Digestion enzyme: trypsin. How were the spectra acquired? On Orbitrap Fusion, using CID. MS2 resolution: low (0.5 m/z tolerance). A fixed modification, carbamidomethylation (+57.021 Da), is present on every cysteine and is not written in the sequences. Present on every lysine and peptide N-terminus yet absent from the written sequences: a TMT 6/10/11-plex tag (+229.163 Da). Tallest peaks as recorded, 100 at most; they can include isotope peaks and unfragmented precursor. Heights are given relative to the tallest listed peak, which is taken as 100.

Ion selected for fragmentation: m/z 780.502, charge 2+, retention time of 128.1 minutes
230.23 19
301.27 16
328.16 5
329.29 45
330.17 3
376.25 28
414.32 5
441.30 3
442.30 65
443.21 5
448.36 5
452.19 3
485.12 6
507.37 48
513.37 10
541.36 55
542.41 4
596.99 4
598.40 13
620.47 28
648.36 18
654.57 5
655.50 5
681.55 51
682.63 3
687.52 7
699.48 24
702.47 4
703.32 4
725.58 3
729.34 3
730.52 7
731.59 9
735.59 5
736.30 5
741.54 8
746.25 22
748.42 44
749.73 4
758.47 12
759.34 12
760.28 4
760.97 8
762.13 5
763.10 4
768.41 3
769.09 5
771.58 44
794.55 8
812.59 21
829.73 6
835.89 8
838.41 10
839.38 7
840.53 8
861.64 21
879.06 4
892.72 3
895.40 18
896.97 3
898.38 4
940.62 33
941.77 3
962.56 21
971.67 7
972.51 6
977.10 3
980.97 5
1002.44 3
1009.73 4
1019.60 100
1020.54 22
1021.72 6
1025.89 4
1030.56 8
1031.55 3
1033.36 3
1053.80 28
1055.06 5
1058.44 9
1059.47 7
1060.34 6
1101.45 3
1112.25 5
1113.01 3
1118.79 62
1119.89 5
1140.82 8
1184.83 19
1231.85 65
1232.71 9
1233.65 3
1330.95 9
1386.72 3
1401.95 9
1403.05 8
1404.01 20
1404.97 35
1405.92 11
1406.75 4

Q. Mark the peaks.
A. {"1019.60": "y7", "1231.85": "y9", "442.30": "b2", "1118.79": "y8", "541.36": "b3", "681.55": "b5-H2O", "507.37": "y2", "329.29": "b1", "771.58": "parent-H2O++", "748.42": "y4", "940.62": "b7", "376.25": "y1", "620.47": "y3", "1053.80": "b8", "699.48": "b5", "1020.54": "y7 13C", "812.59": "b6", "861.64": "y5", "962.56": "y6", "1184.83": "b9", "301.27": "a1", "598.40": "b4", "513.37": "a3", "1232.71": "y9 13C", "731.59": "y4-NH3", "794.55": "b6-H2O", "730.52": "y4-H2O", "443.21": "b2 13C", "414.32": "a2", "1119.89": "y8 13C", "542.41": "b3 13C", "682.63": "b5-H2O 13C", "941.77": "b7 13C"}

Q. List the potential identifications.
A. VLVGTLQIMK [0.99]